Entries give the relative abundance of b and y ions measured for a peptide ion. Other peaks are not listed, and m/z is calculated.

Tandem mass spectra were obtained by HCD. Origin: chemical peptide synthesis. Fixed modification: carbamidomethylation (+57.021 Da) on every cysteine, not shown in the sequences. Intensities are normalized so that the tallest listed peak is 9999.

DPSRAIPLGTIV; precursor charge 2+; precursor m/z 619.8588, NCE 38
m=118.0863;h=500 [y1],
m=213.0870;h=200 [b2],
m=231.1703;h=3100 [y2],
m=320.6743;h=1000 [b6++],
m=369.2007;h=5497 [b7++],
m=425.7427;h=400 [b8++],
m=454.2534;h=800 [b9++],
m=456.2201;h=800 [b4],
m=504.7773;h=600 [b10++],
m=527.2573;h=2099 [b5],
m=599.3763;h=1300 [y6],
m=640.3413;h=9999 [b6],
m=737.3940;h=400 [b7],
m=850.4781;h=2500 [b8],
m=907.4996;h=3701 [b9],
m=1008.5472;h=6201 [b10],
m=1121.6313;h=300 [b11]

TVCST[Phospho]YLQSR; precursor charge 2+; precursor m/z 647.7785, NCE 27
m=175.1190;h=1000 [y1],
m=201.1234;h=3601 [b2],
m=262.1510;h=1400 [y2],
m=361.1540;h=1500 [b3],
m=390.2096;h=2199 [y3],
m=503.2936;h=2600 [y4],
m=547.7205;h=9999 [y8++],
m=597.2546;h=500 [y9++],
m=666.3569;h=1999 [y5],
m=847.3710;h=700 [y6],
m=934.4030;h=2099 [y7],
m=1094.4336;h=3999 [y8]

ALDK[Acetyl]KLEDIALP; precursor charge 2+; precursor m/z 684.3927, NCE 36
m=116.0706;h=9999 [y1],
m=185.1284;h=1500 [b2],
m=229.1547;h=1999 [y2],
m=300.1554;h=800 [b3],
m=470.2609;h=1500 [b4],
m=478.2584;h=1600 [b8++],
m=598.3559;h=1300 [b5],
m=711.4399;h=1700 [b6],
m=840.4825;h=2199 [b7],
m=955.5095;h=6298 [b8],
m=1068.5935;h=1200 [b9],
m=1139.6306;h=1400 [b10]

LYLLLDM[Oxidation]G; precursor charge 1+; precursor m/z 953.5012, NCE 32
m=223.0747;h=2199 [y2],
m=277.1547;h=8500 [b2],
m=338.1017;h=2600 [y3],
m=390.2387;h=9999 [b3],
m=451.1857;h=1500 [y4],
m=503.3228;h=1999 [b4],
m=564.2698;h=900 [y5],
m=616.4069;h=200 [b5],
m=677.3538;h=400 [y6],
m=731.4338;h=200 [b6]

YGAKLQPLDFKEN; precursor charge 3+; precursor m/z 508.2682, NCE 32
m=133.0608;h=2727 [y1],
m=221.0921;h=3332 [b2],
m=262.1034;h=303 [y2],
m=292.1292;h=1515 [b3],
m=331.1870;h=1817 [b6++],
m=379.7134;h=2424 [b7++],
m=390.1983;h=5454 [y3],
m=420.2242;h=1212 [b4],
m=431.7189;h=4243 [y7++],
m=533.3082;h=2121 [b5],
m=537.2667;h=5454 [y4],
m=616.3377;h=909 [y10++],
m=651.8563;h=606 [y11++],
m=652.2937;h=9696 [y5],
m=661.3668;h=9999 [b6],
m=680.3670;h=2424 [y12++],
m=765.3777;h=2424 [y6],
m=862.4305;h=6664 [y7],
m=990.4891;h=303 [y8]

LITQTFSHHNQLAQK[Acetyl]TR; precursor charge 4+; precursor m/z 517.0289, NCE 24
m=227.1754;h=1500 [b2],
m=276.1666;h=700 [y2],
m=323.1876;h=200 [y5++],
m=436.5546;h=900 [b11+++],
m=446.2722;h=1300 [y3],
m=474.2492;h=300 [b12+++],
m=497.9283;h=100 [b13+++],
m=574.3307;h=2900 [y4],
m=579.9642;h=400 [y14+++],
m=590.2989;h=100 [b10++],
m=613.6467;h=9999 [y15+++],
m=645.3679;h=2099 [y5],
m=651.3414;h=1899 [y16+++],
m=654.3282;h=2199 [b11++],
m=681.3553;h=400 [y11++],
m=710.8702;h=1100 [b12++],
m=746.3888;h=700 [b13++],
m=754.8895;h=700 [y12++],
m=758.4519;h=400 [y6],
m=805.4133;h=1999 [y13++],
m=810.4181;h=100 [b14++],
m=869.4426;h=100 [y14++]

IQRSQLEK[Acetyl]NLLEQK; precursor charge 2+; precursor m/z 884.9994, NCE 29
m=147.1128;h=1899 [y1],
m=242.1499;h=700 [b2],
m=275.1714;h=4699 [y2],
m=398.2510;h=1700 [b3],
m=404.2140;h=4099 [y3],
m=513.2905;h=1500 [b8++],
m=517.2980;h=3798 [y4],
m=570.3120;h=6899 [b9++],
m=613.3416;h=1600 [b5],
m=626.8541;h=7699 [b10++],
m=630.3821;h=1500 [y5],
m=683.3961;h=800 [b11++],
m=726.4257;h=1800 [b6],
m=744.4250;h=2099 [y6],
m=811.9467;h=1100 [b13++],
m=828.4574;h=800 [y13++],
m=855.4683;h=4599 [b7],
m=914.5306;h=1800 [y7],
m=1025.5739;h=3701 [b8],
m=1043.5731;h=700 [y8],
m=1139.6167;h=3999 [b9],
m=1252.7008;h=5097 [b10],
m=1365.7849;h=7997 [b11],
m=1494.8275;h=9999 [b12],
m=1622.8860;h=1300 [b13]

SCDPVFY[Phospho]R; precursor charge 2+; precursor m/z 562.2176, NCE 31
m=175.1190;h=500 [y1],
m=248.0699;h=1600 [b2],
m=363.0969;h=1200 [b3],
m=381.1727;h=1200 [y5++],
m=418.1486;h=500 [y2],
m=438.6862;h=100 [y6++],
m=460.1497;h=100 [b4],
m=565.2170;h=1800 [y3],
m=664.2855;h=1000 [y4],
m=761.3382;h=9999 [y5],
m=876.3652;h=2400 [y6]

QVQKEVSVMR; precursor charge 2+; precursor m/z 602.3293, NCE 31
m=175.1190;h=2199 [y1],
m=228.1343;h=2400 [b2],
m=306.1594;h=800 [y2],
m=356.1928;h=900 [b3],
m=405.2278;h=400 [y3],
m=424.7366;h=1500 [y7++],
m=488.7658;h=1200 [y8++],
m=492.2599;h=4499 [y4],
m=538.3000;h=1200 [y9++],
m=591.3283;h=5497 [y5],
m=720.3709;h=9301 [y6],
m=848.4658;h=7001 [y7],
m=976.5244;h=9999 [y8],
m=1075.5929;h=300 [y9]

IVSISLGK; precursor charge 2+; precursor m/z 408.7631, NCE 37
m=147.1128;h=1899 [y1],
m=204.1343;h=9999 [y2],
m=213.1598;h=1700 [b2],
m=300.1918;h=400 [b3],
m=317.2183;h=4399 [y3],
m=404.2504;h=7099 [y4],
m=517.3344;h=1000 [y5],
m=604.3665;h=4799 [y6],
m=703.4349;h=1100 [y7]

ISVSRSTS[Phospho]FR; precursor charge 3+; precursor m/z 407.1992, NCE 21
m=175.1190;h=100 [y1],
m=201.1234;h=700 [b2],
m=460.7029;h=900 [y7++],
m=510.2371;h=4099 [y8++],
m=553.7532;h=9999 [y9++]